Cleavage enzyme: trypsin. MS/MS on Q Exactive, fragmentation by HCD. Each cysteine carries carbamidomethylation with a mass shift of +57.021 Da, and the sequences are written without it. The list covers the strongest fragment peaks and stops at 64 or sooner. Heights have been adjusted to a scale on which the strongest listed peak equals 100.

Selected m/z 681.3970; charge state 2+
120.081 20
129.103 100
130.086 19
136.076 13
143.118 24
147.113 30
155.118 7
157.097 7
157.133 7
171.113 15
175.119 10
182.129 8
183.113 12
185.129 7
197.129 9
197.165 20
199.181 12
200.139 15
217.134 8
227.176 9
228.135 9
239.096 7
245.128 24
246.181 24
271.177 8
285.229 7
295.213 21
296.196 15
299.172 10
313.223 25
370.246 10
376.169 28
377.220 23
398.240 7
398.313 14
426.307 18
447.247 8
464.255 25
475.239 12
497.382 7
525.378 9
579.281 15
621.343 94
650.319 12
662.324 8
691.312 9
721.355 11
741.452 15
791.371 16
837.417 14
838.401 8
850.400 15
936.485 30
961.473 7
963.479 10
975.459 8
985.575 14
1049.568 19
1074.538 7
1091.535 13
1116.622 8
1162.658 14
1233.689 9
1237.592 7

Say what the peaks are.
147.113: y1
246.181: y2
377.220: y3
621.343: y5
837.417: y7
936.485: y8
1049.568: y9
1162.658: y10
1233.689: y11
200.139: b2
313.223: b3
426.307: b4
525.378: b5
741.452: b7
985.575: b9
1116.622: b10
129.103: y1-H2O
130.086: y1-NH3
182.129: b2-H2O
183.113: b2-NH3
295.213: b3-H2O
296.196: b3-NH3
285.229: a3
398.313: a4
497.382: a5
157.133: AL-CO internal
185.129: AL internal
199.181: LI-CO internal
217.134: PF-CO internal
227.176: LI internal
245.128: PF internal
376.169: PFM internal
475.239: PFMV internal
120.081: immonium F

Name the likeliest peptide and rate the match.
#1 KALIVTDPFMVK, probability 99%

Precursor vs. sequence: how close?
Against the calculated m/z of 681.3967, the error is +0.4 ppm.